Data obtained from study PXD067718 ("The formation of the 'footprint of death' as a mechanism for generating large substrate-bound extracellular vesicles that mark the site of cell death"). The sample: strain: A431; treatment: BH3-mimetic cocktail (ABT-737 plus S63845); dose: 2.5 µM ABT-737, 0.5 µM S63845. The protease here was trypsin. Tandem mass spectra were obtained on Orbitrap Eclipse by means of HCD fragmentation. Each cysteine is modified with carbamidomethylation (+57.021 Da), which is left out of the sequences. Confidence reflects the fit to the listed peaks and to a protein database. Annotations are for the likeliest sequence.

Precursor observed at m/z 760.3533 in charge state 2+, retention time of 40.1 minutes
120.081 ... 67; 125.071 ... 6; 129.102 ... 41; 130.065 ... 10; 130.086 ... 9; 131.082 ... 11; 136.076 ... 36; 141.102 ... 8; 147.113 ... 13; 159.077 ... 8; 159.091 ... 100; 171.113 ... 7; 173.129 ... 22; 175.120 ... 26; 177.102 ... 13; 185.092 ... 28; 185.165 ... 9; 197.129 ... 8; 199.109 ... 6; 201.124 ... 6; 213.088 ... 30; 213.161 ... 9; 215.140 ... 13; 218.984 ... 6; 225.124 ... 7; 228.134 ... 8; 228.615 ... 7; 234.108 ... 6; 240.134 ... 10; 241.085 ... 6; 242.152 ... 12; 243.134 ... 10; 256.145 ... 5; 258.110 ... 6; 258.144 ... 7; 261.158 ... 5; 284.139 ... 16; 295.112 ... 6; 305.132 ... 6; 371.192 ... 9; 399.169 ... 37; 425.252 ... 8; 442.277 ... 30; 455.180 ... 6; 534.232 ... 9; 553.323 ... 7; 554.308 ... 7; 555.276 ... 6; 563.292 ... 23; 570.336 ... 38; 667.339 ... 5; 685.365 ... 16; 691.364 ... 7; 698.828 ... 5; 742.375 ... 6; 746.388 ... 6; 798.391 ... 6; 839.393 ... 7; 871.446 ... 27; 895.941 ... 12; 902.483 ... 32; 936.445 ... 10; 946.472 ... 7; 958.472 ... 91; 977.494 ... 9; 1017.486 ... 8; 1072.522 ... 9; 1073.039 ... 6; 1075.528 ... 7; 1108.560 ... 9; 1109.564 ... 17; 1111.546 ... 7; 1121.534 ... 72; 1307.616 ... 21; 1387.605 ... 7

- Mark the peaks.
  159.091  Imm-W
958.472  y_8
1121.534  y_9
570.336  y_5
399.169  b_3
136.076  Imm-Y
213.088  b_2
442.277  y_4
185.092  a_2
871.446  y_7
175.120  y_1
1307.616  y_10
284.139  int. PW
685.365  y_6
534.232  int. PWYS
425.252  y_4-NH3
171.113  int. GL
256.145  int. PW-CO

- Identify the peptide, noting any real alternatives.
  DPWYSWDQPGLR
Probability: 99%

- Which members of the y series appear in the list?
  y1, y4, y5, y6, y7, y8, y9 and y10.

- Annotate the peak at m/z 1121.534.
  Ion: y_9. m/z: 1121.534. Corresponds to the last 9 residues (YSWDQPGLR), charge 1+.